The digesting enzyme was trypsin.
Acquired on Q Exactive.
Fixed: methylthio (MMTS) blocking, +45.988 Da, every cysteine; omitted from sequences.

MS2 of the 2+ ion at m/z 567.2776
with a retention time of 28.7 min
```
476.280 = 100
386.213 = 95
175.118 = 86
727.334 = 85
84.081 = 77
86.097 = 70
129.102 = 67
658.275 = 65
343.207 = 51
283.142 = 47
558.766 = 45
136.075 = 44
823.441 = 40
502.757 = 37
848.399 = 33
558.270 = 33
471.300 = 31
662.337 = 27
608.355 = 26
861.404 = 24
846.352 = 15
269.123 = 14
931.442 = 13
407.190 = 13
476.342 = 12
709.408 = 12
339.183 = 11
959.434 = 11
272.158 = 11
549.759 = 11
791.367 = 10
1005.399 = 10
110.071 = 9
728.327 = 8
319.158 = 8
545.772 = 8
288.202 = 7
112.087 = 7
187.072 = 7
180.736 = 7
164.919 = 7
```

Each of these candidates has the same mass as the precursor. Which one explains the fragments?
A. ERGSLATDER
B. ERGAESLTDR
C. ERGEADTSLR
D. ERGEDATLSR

ERGEADTSLR, listed as C. In terms of matched b and y ions, the counts are 4 for A, 4 for B, 9 for C and 7 for D.

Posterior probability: 0.90
Fragment matches:
m/z 86.10: immonium L/I
m/z 112.09: immonium R-NH3
m/z 175.12: y1
m/z 187.07: int(GE)
m/z 269.12: b2-NH3
m/z 288.20: y2
m/z 476.28: y4
m/z 502.76: y9^2+
m/z 558.27: precursor-H2O^2+
m/z 558.77: precursor-NH3^2+
m/z 658.28: b6
m/z 662.34: y6
m/z 846.35: b8
m/z 848.40: y8
m/z 931.44: a9
m/z 959.43: b9
Another precursor seems to contribute: YFNTHKPAR, 2+, precursor 567.30. Ions: y3 343.21, y4 471.30, y5 608.36, y6 709.41